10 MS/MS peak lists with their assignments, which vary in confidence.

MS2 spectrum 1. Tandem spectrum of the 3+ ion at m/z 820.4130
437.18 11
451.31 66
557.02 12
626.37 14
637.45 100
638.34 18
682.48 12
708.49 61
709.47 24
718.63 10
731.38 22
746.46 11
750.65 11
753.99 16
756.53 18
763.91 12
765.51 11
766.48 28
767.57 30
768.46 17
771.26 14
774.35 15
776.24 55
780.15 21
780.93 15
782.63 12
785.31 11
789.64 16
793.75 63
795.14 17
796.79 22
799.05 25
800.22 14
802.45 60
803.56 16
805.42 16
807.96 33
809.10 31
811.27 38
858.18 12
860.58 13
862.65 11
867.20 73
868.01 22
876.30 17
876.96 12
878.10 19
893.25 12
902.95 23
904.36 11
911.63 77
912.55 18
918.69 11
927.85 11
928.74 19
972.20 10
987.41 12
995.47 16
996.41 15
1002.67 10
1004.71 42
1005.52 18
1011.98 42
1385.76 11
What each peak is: none made
Peptide candidates: not identified

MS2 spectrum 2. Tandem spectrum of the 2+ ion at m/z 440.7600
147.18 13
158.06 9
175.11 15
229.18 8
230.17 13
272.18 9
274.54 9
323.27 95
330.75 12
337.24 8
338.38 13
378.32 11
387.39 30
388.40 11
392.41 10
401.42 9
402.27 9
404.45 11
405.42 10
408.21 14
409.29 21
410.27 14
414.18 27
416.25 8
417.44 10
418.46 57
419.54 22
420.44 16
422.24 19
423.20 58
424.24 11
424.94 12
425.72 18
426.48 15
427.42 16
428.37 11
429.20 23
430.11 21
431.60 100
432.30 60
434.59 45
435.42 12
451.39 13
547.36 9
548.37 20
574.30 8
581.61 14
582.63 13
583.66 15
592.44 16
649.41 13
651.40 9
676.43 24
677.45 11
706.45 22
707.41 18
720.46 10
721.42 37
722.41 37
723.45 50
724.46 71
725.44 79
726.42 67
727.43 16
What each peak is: none made
Peptide candidates: not identified

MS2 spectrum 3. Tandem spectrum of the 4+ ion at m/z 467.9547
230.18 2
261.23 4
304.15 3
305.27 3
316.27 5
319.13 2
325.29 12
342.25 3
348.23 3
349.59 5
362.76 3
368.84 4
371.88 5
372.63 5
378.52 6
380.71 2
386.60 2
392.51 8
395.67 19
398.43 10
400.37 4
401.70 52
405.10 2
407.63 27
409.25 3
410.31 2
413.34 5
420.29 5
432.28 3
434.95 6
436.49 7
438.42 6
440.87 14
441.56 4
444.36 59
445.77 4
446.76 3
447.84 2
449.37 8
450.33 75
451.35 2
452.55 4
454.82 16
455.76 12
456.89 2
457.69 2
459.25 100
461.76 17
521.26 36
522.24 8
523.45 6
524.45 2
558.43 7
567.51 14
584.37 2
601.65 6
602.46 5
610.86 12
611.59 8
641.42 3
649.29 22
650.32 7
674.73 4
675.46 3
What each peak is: none made
Peptide candidates: none found

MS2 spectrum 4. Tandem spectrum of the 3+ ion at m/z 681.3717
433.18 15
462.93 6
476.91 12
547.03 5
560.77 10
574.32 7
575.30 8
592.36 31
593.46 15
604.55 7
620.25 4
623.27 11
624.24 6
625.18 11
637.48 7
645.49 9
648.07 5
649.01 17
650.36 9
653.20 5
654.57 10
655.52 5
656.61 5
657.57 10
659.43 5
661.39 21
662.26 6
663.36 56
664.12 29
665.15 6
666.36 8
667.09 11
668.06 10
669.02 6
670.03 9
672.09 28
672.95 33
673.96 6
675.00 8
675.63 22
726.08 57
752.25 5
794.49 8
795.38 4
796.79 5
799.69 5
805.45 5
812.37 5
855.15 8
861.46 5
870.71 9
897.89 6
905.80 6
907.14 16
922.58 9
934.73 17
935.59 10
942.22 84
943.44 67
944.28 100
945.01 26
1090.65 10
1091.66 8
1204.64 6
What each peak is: 592.36 is y5+, 794.49 is y7+ +SD, 922.58 is y8+ +Q, 1090.65 is y10+ +PA, 805.45 is y12++ +K(tmtpro)S, 433.18 is b1+ +(tmtpro)-Q, 476.91 is b3++ +K(tmtpro)S, 560.77 is b5++ +PA, 625.18 is b6++ +Q, 726.08 is b8++ +SD, 870.71 is b11++ +STT, 574.32 is y5-H2O+, 575.30 is y5-NH3+, 934.73 is b12++ or b3-H2O+, 675.63 is precursor-H2O+++, 593.46 is y5+ isotope, 795.38 is y7+ isotope, 1091.66 is y10+ isotope
Peptide candidates:
1) (tmtpro)-QK(tmtpro)SPAQSDSTTQR, probability 75%

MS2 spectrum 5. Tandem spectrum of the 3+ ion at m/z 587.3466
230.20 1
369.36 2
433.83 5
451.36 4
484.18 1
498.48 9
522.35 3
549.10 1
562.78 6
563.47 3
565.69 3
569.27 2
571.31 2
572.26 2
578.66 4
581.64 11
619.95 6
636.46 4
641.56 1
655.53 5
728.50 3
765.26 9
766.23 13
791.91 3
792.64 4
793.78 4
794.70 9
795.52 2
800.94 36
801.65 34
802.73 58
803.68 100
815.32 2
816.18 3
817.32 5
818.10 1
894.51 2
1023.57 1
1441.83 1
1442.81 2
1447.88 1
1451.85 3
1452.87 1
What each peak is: 451.36 is y1+ +K(tmtpro), 522.35 is y2+ +A, 636.46 is y3+ +N, 765.26 is y4+ +E, 894.51 is y5+ +E, 1023.57 is y6+ +E, 369.36 is b1++ +(tmtpro)-K(tmtpro), 433.83 is b2++ +E, 498.48 is b3++ +E, 562.78 is b4++ +E, 619.95 is b5++ +N, 655.53 is b6++ +A, 581.64 is precursor-H2O+++
Peptide candidates:
1) (tmtpro)-K(tmtpro)EEENAK(tmtpro), probability 90%
PTMs: a TMTpro tag on the N-terminus, a TMTpro tag on K1 and a TMTpro tag on K7
Precursor mass error: -6.7 ppm
Order not fixed by the main ion series: none

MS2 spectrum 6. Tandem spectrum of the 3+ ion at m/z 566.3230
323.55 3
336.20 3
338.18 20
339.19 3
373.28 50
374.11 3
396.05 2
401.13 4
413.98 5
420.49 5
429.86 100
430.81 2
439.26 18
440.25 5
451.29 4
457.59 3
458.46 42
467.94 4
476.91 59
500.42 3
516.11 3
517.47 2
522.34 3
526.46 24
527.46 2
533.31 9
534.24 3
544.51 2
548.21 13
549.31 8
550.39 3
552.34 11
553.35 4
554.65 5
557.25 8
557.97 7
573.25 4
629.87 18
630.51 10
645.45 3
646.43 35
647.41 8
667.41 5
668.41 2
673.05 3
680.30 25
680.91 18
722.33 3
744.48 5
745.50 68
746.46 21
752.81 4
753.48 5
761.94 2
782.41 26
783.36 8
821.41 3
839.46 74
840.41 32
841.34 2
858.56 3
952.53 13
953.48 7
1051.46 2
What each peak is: 338.18 is y2+ +YR, 439.26 is y3+ +T, 552.34 is y4+ +I, 667.41 is y5+ +D, 533.31 is b2+ +(tmtpro)-DI, 646.43 is b3+ +I, 745.50 is b4+ +V, 373.28 is b4++, 858.56 is b5+ +I, 429.86 is b5++, 458.46 is b6++ +G, 680.30 is b10++, 821.41 is y7-NH3+, 629.87 is b9++ or y11-H2O++, 440.25 is y3+ isotope, 553.35 is y4+ isotope, 647.41 is b3+ isotope, 668.41 is y5+ isotope, 746.46 is b4+ isotope
Peptide candidates:
1) (tmtpro)-DIIVIGNDITYR selected as M+1, probability 90%
PTMs: a TMTpro tag on the N-terminus
Order not fixed by the main ion series: D1-I2, Y11-R12

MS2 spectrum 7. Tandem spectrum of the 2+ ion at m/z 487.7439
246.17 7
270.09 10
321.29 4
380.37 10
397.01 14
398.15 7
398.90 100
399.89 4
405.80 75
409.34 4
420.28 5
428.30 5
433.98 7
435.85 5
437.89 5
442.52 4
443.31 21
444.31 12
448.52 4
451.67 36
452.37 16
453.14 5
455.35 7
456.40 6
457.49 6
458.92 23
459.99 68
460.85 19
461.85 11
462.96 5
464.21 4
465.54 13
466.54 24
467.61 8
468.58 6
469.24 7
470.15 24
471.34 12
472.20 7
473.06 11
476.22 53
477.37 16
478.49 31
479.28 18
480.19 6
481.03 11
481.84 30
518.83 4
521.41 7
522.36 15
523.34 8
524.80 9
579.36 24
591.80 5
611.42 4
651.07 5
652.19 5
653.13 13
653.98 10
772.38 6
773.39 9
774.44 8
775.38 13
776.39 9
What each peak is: none made
Peptide candidates: not identified

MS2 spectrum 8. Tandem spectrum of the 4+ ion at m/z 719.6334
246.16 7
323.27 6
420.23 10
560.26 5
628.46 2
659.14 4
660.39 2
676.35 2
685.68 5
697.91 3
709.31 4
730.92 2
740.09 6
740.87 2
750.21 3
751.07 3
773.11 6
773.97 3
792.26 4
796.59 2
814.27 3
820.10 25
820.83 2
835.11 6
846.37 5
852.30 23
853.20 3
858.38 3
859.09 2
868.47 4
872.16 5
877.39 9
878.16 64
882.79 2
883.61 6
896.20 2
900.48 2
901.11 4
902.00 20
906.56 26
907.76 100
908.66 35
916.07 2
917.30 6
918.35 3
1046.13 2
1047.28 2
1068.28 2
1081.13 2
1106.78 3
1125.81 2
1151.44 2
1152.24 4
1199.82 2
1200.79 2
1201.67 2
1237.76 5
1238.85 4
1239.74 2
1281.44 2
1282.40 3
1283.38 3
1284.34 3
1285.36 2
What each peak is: none made
Peptide candidates: no reliable match

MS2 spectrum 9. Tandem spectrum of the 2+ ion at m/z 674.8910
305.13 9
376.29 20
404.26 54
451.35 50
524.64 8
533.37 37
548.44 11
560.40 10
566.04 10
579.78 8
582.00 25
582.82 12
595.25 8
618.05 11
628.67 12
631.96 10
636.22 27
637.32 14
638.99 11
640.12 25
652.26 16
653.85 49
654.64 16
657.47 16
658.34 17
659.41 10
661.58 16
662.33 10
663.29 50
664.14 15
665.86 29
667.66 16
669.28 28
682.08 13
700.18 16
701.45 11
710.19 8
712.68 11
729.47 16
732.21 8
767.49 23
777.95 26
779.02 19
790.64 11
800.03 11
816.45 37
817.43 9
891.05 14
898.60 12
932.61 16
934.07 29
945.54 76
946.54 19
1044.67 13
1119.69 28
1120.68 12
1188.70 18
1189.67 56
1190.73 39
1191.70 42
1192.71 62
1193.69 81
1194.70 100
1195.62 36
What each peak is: none made
Peptide candidates: none found

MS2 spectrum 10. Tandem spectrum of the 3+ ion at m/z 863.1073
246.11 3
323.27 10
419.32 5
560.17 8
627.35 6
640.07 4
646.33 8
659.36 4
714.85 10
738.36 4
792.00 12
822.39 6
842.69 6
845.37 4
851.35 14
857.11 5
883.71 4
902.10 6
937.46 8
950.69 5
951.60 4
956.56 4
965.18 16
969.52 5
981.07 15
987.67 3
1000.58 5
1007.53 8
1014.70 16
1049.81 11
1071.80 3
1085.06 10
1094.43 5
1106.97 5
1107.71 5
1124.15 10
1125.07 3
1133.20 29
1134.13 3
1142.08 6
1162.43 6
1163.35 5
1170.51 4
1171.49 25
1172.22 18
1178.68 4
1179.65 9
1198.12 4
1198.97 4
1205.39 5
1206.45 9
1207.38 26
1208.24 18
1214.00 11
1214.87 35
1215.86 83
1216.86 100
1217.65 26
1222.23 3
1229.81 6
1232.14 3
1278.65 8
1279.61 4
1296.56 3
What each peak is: none made
Peptide candidates: no confident match

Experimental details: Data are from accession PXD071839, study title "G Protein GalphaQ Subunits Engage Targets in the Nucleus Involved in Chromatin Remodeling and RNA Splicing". This sample is of Homo sapiens origin. Proteins were digested with trypsin. Recorded with CID fragmentation (instrument: Orbitrap Fusion). Low-resolution MS/MS; allow 0.5 m/z on fragment masses.